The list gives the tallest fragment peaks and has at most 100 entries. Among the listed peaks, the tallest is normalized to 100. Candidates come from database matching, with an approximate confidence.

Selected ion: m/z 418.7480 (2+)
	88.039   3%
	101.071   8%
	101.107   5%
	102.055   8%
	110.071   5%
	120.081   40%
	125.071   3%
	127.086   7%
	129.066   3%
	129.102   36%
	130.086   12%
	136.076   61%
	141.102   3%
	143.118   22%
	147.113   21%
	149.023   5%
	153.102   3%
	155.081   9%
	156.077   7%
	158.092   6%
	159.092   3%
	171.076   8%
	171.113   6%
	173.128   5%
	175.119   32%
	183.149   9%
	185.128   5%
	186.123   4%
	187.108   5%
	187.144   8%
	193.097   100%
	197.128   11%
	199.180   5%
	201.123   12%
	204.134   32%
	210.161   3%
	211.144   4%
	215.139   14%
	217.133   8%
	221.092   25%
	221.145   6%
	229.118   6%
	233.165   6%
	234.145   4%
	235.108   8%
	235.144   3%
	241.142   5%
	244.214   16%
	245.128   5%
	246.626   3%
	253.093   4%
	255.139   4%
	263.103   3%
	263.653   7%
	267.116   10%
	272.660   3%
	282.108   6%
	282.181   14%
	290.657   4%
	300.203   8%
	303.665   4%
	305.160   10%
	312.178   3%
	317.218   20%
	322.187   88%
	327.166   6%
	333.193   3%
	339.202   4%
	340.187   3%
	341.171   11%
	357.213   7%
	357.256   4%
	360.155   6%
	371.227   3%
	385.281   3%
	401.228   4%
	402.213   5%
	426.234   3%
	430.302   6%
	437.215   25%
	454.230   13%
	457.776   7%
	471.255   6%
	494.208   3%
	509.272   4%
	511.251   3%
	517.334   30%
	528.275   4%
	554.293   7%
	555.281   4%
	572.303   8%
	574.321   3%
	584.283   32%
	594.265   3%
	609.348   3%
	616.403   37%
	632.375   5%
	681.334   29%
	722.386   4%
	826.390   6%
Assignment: GYVSLIGK
Certainty: near certain
Modifications: none; Theoretical neutral mass: 835.4804 Da; Error: +1.3 ppm; Matched intensity: 36%; Backbone bonds with an ion: 6 of 7; Protein: Ral GTPase-activating protein subunit alpha/beta N-terminal domain-containing protein (EHI_166480, C4M7F4); Residues: 406-413; Protein's organism: Entamoeba histolytica; Order taken from the database: G1-Y2
Marked peaks:
imm(K)	101.107
y1-H2O	129.102
y1-NH3	130.086
imm(Y)	136.076
y1	147.113
y2-H2O	186.123
y2-NH3	187.108
a2	193.097
y2	204.134
b2	221.092
y3	317.218
int SLIG	371.227
y4	430.302
y5	517.334
y6	616.403
Likely co-fragmented peptide: KVENTPFDFR, charge 3, m/z 418.22; its peaks: y1 175.119, y2 322.187, b3 357.213, y3 437.215, b4 471.255, b5 572.303, y4 584.283, y5 681.334

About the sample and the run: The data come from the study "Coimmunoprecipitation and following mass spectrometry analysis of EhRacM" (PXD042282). Sample organism: Entamoeba histolytica HM-1:IMSS. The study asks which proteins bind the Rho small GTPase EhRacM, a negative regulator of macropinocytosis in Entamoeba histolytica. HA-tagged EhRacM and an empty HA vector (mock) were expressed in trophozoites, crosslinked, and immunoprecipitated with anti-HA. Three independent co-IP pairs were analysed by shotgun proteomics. Experimental condition: strain: HM-1:IMSS; material: trophozoites; genotype: empty vector (pEhEx-HA mock); treatment: DSP crosslinking; medium: BIS medium; extract: anti-HA co-immunoprecipitation eluate. Protein cleavage by trypsin. The measurements were made on Orbitrap Fusion Lumos.